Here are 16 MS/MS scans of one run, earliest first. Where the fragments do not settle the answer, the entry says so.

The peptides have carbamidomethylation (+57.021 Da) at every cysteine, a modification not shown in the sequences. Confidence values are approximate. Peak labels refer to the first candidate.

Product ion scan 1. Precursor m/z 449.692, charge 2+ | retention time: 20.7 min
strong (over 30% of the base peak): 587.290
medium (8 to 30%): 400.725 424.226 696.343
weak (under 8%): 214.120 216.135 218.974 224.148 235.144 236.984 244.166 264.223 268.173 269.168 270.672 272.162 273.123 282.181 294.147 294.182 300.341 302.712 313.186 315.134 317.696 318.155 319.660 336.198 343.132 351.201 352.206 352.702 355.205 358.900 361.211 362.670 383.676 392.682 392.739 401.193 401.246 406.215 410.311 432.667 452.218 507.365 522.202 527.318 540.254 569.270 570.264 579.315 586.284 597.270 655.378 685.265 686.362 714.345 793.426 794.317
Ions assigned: 214.120 b(2), 268.173 y(2), 294.147 y(5)-H3PO4 2+, 343.132 y(5) 2+, 355.205 y(3), 424.226 y(4)-H3PO4, 522.202 y(4), 587.290 y(5)-H3PO4, 685.265 y(5), 686.362 y(6)-H3PO4
Candidates:
#1 NVYS[Phospho]SSR[Label:13C(6)]	strong
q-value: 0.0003
Protein match: Serine/arginine-rich splicing factor 10 (SRSF10, O75494)

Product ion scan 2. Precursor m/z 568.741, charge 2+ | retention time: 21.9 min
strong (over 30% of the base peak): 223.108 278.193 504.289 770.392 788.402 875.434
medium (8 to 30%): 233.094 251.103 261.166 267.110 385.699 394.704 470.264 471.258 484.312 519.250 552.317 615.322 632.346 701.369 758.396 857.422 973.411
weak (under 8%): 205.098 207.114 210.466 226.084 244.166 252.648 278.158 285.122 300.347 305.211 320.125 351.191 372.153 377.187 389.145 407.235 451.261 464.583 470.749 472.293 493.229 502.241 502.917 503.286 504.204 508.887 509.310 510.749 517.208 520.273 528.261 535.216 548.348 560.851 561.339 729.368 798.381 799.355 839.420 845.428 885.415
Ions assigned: 223.108 a(2), 233.094 b(2)-H2O, 251.103 b(2), 252.648 y(4) 2+, 261.166 y(2)-NH3, 278.193 y(2), 320.125 b(3)-H2O, 351.191 y(6)-H3PO4 2+, 394.704 y(7)-H3PO4 2+, 407.235 y(3), 504.289 y(4), 535.216 b(5)-H3PO4, 615.322 y(5)-NH3, 632.346 y(5), 701.369 y(6)-H3PO4, 788.402 y(7)-H3PO4, 875.434 y(8)-H3PO4, 973.411 y(8)
Candidates:
#1 YSSS[Phospho]QPEPR[Label:13C(6)]	very strong
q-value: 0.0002
Protein match: Serine/threonine-protein kinase Chk1 (CHEK1, O14757)

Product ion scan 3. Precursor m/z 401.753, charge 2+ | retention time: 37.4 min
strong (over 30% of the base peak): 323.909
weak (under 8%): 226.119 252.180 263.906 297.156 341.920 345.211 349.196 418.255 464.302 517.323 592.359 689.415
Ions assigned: 345.211 y(6) 2+, 464.302 y(4), 592.359 y(5), 689.415 y(6)
Candidates:
#1 IPQALEK[Label:2H(4)]	strong
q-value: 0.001
Protein match: Splicing factor 3B subunit 2 (SF3B2, Q13435)

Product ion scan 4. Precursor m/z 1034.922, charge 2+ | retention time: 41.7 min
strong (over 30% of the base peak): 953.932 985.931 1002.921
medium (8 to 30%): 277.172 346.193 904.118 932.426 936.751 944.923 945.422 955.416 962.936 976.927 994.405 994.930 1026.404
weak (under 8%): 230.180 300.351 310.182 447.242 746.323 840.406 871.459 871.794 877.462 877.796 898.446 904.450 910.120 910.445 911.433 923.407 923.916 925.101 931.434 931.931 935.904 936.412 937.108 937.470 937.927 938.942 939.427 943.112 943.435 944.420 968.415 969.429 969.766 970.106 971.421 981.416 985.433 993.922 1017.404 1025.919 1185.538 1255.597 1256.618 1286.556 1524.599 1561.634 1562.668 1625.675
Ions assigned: 277.172 b(2), 310.182 y(2), 346.193 b(3)-H3PO4, 447.242 b(4)-H3PO4, 746.323 y(5), 985.931 p-H3PO4 2+, 1002.921 p-CH4SO 2+, 1025.919 p-H2O 2+, 1026.404 p-NH3 2+, 1286.556 y(10)-CH4SO, 1524.599 y(12), 1625.675 y(13)
Candidates:
#1 R[Label:13C(6)]NS[Phospho]TSSTNQNM[Oxidation]FCEER[Label:13C(6)]	weak

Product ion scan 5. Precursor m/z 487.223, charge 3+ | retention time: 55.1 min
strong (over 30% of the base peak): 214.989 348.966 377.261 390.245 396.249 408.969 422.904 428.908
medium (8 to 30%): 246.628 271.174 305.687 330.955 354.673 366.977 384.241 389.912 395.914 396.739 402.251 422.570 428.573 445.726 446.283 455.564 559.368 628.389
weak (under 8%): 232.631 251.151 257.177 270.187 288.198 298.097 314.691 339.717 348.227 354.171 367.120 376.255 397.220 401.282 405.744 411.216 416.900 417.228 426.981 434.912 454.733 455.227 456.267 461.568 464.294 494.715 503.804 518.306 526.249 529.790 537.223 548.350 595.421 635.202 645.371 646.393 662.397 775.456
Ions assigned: 270.187 y(2)-H2O, 271.174 y(2)-NH3, 288.198 y(2), 298.097 b(2), 367.120 b(3)-H3PO4, 401.282 y(3), 537.223 b(5)-H3PO4, 548.350 y(4), 635.202 b(5), 645.371 y(5)-NH3, 662.397 y(5)
Candidates:
#1 CHS[Phospho]LGYNFIHK[Label:2H(4)]	strong
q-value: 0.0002
Protein match: Ras-specific guanine nucleotide-releasing factor RalGPS2 (RALGPS2, Q86X27)

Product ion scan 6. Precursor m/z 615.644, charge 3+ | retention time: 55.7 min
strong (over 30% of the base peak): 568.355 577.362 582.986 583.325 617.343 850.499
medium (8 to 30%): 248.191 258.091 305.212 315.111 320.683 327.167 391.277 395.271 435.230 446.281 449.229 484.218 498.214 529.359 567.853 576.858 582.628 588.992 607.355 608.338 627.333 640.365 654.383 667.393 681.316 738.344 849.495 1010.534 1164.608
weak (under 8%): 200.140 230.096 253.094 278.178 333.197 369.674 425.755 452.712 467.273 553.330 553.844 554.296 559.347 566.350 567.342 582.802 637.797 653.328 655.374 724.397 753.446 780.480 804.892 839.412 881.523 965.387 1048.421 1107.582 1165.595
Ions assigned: 248.191 y(2), 305.212 y(3), 315.111 int GPC, 320.683 b(6)-H3PO4 2+, 333.197 b(3)-H3PO4, 369.674 b(6) 2+, 425.755 y(8) 2+, 446.281 b(4)-H3PO4, 449.229 b(8)-H3PO4 2+, 498.214 b(8) 2+, 553.330 y(5), 554.296 y(10) 2+, 582.802 y(11) 2+, 582.986 p-H3PO4 3+, 583.325 p-H3PO4 3+ iso1, 637.797 b(11)-H2O 2+, 640.365 b(6)-H3PO4, 653.328 a(5), 654.383 y(6), 681.316 b(5), 738.344 b(6), 753.446 y(7), 850.499 y(8), 1010.534 y(9), 1107.582 y(10), 1164.608 y(11)
Candidates:
#1 TR[Label:13C(6)]S[Phospho]LHGPCPVTTFGPK[Label:2H(4)]	moderate
#2 T[Phospho]R[Label:13C(6)]SLHGPCPVTTFGPK[Label:2H(4)]	very weak
Same sequence; the site is what is uncertain.
Protein match: NAD kinase (NADK, O95544)

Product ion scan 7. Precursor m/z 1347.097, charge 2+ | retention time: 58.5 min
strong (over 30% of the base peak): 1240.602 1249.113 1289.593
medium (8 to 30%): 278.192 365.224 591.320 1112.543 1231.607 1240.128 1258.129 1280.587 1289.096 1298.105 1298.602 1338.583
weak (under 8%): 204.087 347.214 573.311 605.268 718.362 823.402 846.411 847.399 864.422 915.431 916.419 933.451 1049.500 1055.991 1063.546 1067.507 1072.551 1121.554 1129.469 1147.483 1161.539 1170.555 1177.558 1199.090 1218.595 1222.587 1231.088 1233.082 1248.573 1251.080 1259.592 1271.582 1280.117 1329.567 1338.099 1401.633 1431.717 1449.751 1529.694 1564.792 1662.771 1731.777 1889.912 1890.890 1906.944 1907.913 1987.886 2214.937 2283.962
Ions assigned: 278.192 y(2), 347.214 y(3)-H2O, 365.224 y(3), 573.311 y(5)-H2O, 591.320 y(5), 605.268 b(5)-NH3, 823.402 y(7)-H3PO4, 846.411 b(7)-H2O, 847.399 b(7)-NH3, 864.422 b(7), 933.451 b(8)-H3PO4, 1049.500 y(9)-H3PO4, 1055.991 y(17)-H3PO4 2+, 1112.543 y(18)-H3PO4 2+, 1129.469 y(9)-H2O, 1147.483 y(9), 1177.558 y(10)-H3PO4, 1298.105 p-H3PO4 2+, 1298.602 p-H3PO4 2+ iso1, 1338.099 p-H2O 2+, 1338.583 p-NH3 2+, 1401.633 b(11)-NH3, 1529.694 b(12)-NH3, 1564.792 y(13)-H3PO4, 1662.771 y(13), 1731.777 y(14)-H3PO4
Candidates:
#1 QQDLHLES[Phospho]PQR[Label:13C(6)]QPEYS[Phospho]PESPR[Label:13C(6)]	very strong
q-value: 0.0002
Protein match: Coiled-coil domain-containing protein 86 (CCDC86, Q9H6F5)

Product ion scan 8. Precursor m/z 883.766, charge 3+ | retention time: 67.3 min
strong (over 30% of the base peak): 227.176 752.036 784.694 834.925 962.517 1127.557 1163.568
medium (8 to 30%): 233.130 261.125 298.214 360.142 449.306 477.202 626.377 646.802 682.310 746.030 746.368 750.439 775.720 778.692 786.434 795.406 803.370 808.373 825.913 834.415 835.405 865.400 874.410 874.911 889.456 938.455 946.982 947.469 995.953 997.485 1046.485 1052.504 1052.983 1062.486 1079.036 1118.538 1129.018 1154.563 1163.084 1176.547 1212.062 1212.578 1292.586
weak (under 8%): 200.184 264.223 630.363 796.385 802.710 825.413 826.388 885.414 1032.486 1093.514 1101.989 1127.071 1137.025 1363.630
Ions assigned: 227.176 b(2), 264.223 y(2), 298.214 b(3), 449.306 y(4), 477.202 int PYTD, 750.439 y(7), 784.694 y(19) 3+, 795.406 b(13)-H3PO4 2+, 796.385 y(13) 2+, 889.456 y(15)-H3PO4 2+, 938.455 y(15) 2+, 946.982 y(16)-H3PO4 2+, 962.517 y(9), 995.953 y(16) 2+, 997.485 y(17)-H3PO4 2+, 1046.485 y(17) 2+, 1079.036 y(18)-H3PO4 2+, 1127.557 y(19)-H3PO4 2+, 1163.084 y(20)-H3PO4 2+, 1176.547 y(19) 2+, 1212.062 y(20) 2+
Candidates:
#1 ILAPYTDFHYR[Label:13C(6)]HS[Phospho]PDTAEGQLK[Label:2H(4)]	very strong
Protein match: Rapamycin-insensitive companion of mTOR (RICTOR, Q6R327)

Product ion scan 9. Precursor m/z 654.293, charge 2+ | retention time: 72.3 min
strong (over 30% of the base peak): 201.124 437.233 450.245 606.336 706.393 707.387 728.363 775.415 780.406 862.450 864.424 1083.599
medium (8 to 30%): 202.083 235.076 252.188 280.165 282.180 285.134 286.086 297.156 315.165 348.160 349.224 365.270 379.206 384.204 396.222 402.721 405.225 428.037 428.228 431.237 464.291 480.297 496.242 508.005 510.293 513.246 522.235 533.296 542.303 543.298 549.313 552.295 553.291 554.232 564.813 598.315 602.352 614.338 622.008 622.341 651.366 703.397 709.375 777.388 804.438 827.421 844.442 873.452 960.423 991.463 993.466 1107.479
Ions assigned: 201.124 b(2), 252.188 y(2), 348.160 b(3), 365.270 y(3), 480.297 y(4), 522.235 y(9)-CH4SO 2+, 554.232 y(9) 2+, 706.393 y(6), 775.415 y(7)-H3PO4, 862.450 y(8)-H3PO4, 960.423 y(8)
Candidates:
#1 SLM[Oxidation]SS[Phospho]PEDLTK[Label:2H(4)]	strong
Protein match: Microtubule-associated protein 1B (MAP1B, P46821)

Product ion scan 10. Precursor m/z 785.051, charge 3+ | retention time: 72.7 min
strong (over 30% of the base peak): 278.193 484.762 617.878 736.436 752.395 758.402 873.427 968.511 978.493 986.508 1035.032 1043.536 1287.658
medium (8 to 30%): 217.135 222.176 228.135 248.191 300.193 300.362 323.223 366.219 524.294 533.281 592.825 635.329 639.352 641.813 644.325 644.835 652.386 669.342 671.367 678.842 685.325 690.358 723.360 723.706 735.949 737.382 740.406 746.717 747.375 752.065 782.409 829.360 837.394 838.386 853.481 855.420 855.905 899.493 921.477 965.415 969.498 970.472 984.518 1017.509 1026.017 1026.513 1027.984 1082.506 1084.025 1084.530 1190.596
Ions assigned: 222.176 y(2), 228.135 int LN, 300.193 b(3), 323.223 y(3), 484.762 b(9)-H3PO4 2+, 524.294 y(5), 533.281 b(10)-H3PO4 2+, 635.329 b(12)-H3PO4 2+, 644.325 y(12) 2+, 671.367 y(6), 678.842 y(13)-H3PO4 2+, 685.325 y(18) 3+, 747.375 y(14)-H3PO4 2+, 752.395 p-H3PO4 3+, 758.402 y(7), 855.420 y(8)-H2O, 873.427 y(8), 899.493 b(8), 921.477 y(17)-H3PO4 2+, 968.511 b(9)-H3PO4, 969.498 y(9)-NH3, 970.472 y(17) 2+, 978.493 y(18)-H3PO4 2+, 986.508 y(9), 1017.509 b(19)-H3PO4 2+, 1026.513 y(10)-NH3, 1035.032 y(19)-H3PO4 2+, 1043.536 y(10), 1084.025 y(19) 2+, 1084.530 y(19) 2+ iso1, 1190.596 y(11), 1287.658 y(12)
Candidates:
#1 SVLNK[Label:2H(4)]ESHS[Phospho]PFGLDSFNSTAK[Label:2H(4)]	very strong
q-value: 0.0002
Protein match: Lysine-specific demethylase 3B (KDM3B, Q7LBC6)

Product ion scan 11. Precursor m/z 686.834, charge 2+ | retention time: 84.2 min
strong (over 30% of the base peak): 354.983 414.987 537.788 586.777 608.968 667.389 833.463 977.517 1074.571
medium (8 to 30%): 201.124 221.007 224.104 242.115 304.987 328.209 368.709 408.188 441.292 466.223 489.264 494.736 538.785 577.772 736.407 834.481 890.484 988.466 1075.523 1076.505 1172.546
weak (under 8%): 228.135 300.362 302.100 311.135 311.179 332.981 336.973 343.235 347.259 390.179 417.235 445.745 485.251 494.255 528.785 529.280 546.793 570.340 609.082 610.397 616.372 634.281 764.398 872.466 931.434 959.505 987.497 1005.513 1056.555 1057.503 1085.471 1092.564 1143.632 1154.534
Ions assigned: 201.124 b(2), 224.104 int PSG-H2O, 242.115 int PSG, 311.179 y(2)-NH3, 328.209 y(2), 368.709 y(6)-H3PO4 2+, 417.235 y(7)-H3PO4 2+, 441.292 y(3), 445.745 y(8)-H3PO4 2+, 466.223 y(7) 2+, 489.264 y(9)-H3PO4 2+, 494.736 y(8) 2+, 537.788 y(10)-H3PO4 2+, 570.340 y(4), 577.772 y(10)-H2O 2+, 586.777 y(10) 2+, 667.389 y(5), 736.407 y(6)-H3PO4, 833.463 y(7)-H3PO4, 890.484 y(8)-H3PO4, 931.434 y(7), 977.517 y(9)-H3PO4, 988.466 y(8), 1074.571 y(10)-H3PO4, 1154.534 y(10)-H2O, 1172.546 y(10)
Candidates:
#1 SLPSGPS[Phospho]PEIFR[Label:13C(6)]	very strong
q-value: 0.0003
Protein match: Tubulin epsilon and delta complex protein 1 (TEDC1, Q86SX3)

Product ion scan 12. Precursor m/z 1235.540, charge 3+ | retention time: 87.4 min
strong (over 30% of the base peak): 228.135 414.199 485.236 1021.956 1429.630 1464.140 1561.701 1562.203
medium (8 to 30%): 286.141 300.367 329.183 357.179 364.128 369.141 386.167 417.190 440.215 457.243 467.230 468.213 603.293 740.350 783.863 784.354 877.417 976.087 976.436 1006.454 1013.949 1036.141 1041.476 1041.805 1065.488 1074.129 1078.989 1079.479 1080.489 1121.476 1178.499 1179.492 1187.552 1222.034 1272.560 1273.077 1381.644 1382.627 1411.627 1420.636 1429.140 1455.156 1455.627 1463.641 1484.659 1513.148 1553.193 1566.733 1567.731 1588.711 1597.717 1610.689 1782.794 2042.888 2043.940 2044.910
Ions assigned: 228.135 int VQ, 286.141 b(3), 364.128 int PVS[Phospho], 414.199 b(4), 417.190 y(3), 457.243 a(5), 467.230 b(5)-H2O, 468.213 b(5)-NH3, 485.236 b(5), 603.293 y(5), 740.350 y(6), 783.863 y(13) 2+, 877.417 y(7), 1006.454 y(8), 1021.956 y(17) 2+, 1078.989 y(18) 2+, 1121.476 y(9), 1222.034 y(21) 2+, 1272.560 y(22) 2+, 1381.644 y(11), 1420.636 y(25)-NH3 2+, 1429.140 y(25) 2+, 1463.641 y(26)-H3PO4 2+, 1464.140 y(26)-H3PO4 2+ iso1, 1513.148 y(27)-H3PO4 2+, 1561.701 y(28)-H3PO4 2+, 1562.203 y(28)-H3PO4 2+ iso1, 1566.733 y(13), 1567.731 y(13) iso1, 1610.689 y(28) 2+, 1782.794 y(15), 2042.888 y(17)
Candidates:
#1 ADVQAPVS[Phospho]PSETSQANPYSEGQFLDEHHSVNFH	strong
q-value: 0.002
Protein match: Telomere-associated protein RIF1 (RIF1, Q5UIP0)
Peptide ends: one end was not made by the enzyme

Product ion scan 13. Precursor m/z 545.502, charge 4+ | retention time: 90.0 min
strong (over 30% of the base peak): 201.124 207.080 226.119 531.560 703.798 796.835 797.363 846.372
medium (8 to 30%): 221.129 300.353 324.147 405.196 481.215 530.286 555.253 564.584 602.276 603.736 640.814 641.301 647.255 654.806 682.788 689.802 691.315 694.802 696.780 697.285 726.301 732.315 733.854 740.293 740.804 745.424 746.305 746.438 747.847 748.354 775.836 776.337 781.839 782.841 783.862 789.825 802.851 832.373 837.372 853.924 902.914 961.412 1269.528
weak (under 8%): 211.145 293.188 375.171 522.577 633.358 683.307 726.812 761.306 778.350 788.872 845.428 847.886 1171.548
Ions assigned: 201.124 b(2), 207.080 y(2), 211.145 int PI, 226.119 int PAG, 324.147 int HW, 375.171 y(4), 481.215 b(10)-H3PO4 2+, 531.560 b(14) 3+, 564.584 b(15) 3+, 602.276 b(16) 3+, 654.806 b(13)-H3PO4 2+, 703.798 b(13) 2+, 746.438 int PIHWVL, 747.847 b(14)-H3PO4 2+, 748.354 b(14)-H3PO4 2+ iso1, 778.350 b(7), 796.835 b(14) 2+, 837.372 b(15)-H2O 2+, 846.372 b(15) 2+, 853.924 b(16)-H3PO4 2+, 902.914 b(16) 2+, 961.412 b(10)-H3PO4, 1171.548 b(12)-H3PO4, 1269.528 b(12)
Candidates:
#1 LSSESHHGGS[Phospho]PIHWVLPAGM	strong
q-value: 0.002
Protein match: YTH domain-containing protein 1 (YTHDC1, Q96MU7)
Peptide ends: one end was not made by the enzyme

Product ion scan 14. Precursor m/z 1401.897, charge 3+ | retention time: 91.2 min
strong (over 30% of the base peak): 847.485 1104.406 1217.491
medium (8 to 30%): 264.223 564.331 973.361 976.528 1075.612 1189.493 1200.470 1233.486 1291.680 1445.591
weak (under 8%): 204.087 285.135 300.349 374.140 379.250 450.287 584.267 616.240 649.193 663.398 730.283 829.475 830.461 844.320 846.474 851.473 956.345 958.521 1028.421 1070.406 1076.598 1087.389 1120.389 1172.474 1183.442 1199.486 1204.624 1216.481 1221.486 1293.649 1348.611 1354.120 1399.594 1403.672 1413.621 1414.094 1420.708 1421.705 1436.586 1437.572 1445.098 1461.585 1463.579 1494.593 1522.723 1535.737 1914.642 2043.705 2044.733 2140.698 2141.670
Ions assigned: 264.223 y(2), 285.135 b(2), 374.140 int PM[Oxidation]E, 379.250 y(3), 450.287 y(4), 564.331 y(5), 584.267 int PSVNAD, 616.240 b(5), 649.193 int PM[Oxidation]ECD, 663.398 y(6), 730.283 b(6), 829.475 y(8)-H2O, 830.461 y(8)-NH3, 844.320 b(7), 847.485 y(8), 956.345 b(8)-NH3, 958.521 y(9)-H2O, 973.361 b(8), 976.528 y(9), 1087.389 b(9)-NH3, 1104.406 b(9), 1189.493 a(10), 1199.486 b(10)-H2O, 1200.470 b(10)-NH3, 1217.491 b(10), 1291.680 y(12), 1420.708 y(13), 1421.705 y(13) iso1, 1445.098 y(25)-H3PO4 2+, 1445.591 y(25)-H3PO4 2+ iso1, 1461.585 b(12)
Candidates:
#1 HFSEDNNEMIPM[Oxidation]ECDS[Phospho]FCSDQNESEVEPSVNADLK[Label:2H(4)]	strong
Protein match: Protein SCAF11 (SCAF11, Q99590)

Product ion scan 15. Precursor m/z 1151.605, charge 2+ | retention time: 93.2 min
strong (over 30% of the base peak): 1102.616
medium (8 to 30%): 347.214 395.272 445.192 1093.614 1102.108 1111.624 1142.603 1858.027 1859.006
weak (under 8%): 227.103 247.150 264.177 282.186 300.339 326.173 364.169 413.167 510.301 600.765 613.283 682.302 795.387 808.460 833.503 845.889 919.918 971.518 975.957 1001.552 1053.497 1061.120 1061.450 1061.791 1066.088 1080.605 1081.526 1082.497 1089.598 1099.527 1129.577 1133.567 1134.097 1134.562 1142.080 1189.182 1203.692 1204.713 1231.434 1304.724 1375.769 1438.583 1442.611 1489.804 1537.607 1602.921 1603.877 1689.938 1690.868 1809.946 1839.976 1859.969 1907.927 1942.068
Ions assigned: 247.150 b(2)-NH3, 264.177 b(2), 282.186 y(2), 347.214 b(3)-H3PO4, 395.272 y(3), 445.192 b(3), 510.301 y(4), 613.283 b(5), 682.302 b(6)-H2O, 795.387 b(7)-H2O, 808.460 y(7), 1001.552 b(10)-H3PO4, 1081.526 b(10)-H2O, 1082.497 b(10)-NH3, 1089.598 y(10)-NH3, 1099.527 b(10), 1102.616 p-H3PO4 2+, 1142.603 p-H2O 2+, 1203.692 y(11), 1304.724 y(12), 1375.769 y(13), 1489.804 y(14), 1602.921 y(15), 1689.938 y(16), 1809.946 b(18)-H3PO4, 1839.976 y(18)-H2O, 1858.027 y(18), 1907.927 b(18)
Candidates:
#1 TR[Label:13C(6)]T[Phospho]PASINATPANINLADLTR[Label:13C(6)]	very strong
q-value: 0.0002
Protein match: Transcription elongation factor SPT6 (SUPT6H, Q7KZ85)

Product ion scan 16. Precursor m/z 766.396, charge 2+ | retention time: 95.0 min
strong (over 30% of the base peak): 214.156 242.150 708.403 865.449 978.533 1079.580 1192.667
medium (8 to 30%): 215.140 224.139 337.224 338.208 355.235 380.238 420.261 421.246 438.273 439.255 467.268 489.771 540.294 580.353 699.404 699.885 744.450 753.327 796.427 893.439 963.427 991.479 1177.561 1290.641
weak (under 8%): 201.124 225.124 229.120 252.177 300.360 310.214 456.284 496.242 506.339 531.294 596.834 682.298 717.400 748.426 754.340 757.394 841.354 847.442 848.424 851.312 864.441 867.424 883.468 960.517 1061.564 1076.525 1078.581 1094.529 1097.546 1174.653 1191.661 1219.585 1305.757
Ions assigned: 201.124 int LS, 214.156 a(2), 215.140 int LT, 224.139 b(2)-H2O, 225.124 b(2)-NH3, 242.150 b(2), 252.177 y(2), 337.224 b(3)-H2O, 338.208 b(3)-NH3, 355.235 b(3), 380.238 y(3), 438.273 b(4)-H2O, 439.255 b(4)-NH3, 456.284 b(4), 467.268 y(4), 489.771 y(9)-H3PO4 2+, 540.294 y(10)-H3PO4 2+, 580.353 y(5), 596.834 y(11)-H3PO4 2+, 757.394 p-H2O 2+, 796.427 y(7), 865.449 y(8)-H3PO4, 963.427 y(8), 978.533 y(9)-H3PO4, 1079.580 y(10)-H3PO4, 1177.561 y(10), 1192.667 y(11)-H3PO4, 1290.641 y(11), 1305.757 y(12)-H3PO4
Candidates:
#1 QLLTLS[Phospho]SELSQAR[Label:13C(6)]	very strong
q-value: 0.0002
Protein match: Ezrin (EZR, P15311)

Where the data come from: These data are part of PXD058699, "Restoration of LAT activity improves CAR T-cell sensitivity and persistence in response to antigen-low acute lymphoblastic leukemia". Species sampled: Homo sapiens. Conditions of this sample: strain: Jurkat (CD22BBz CAR clone) co-incubated with NALM6; material: cells; time: 15 min co-incubation; extract: phosphopeptides (TiO2 and Fe-NTA enrichment); fraction: high pH fraction 11. Proteolysis: trypsin. Run on Q Exactive HF-X, fragmented with HCD.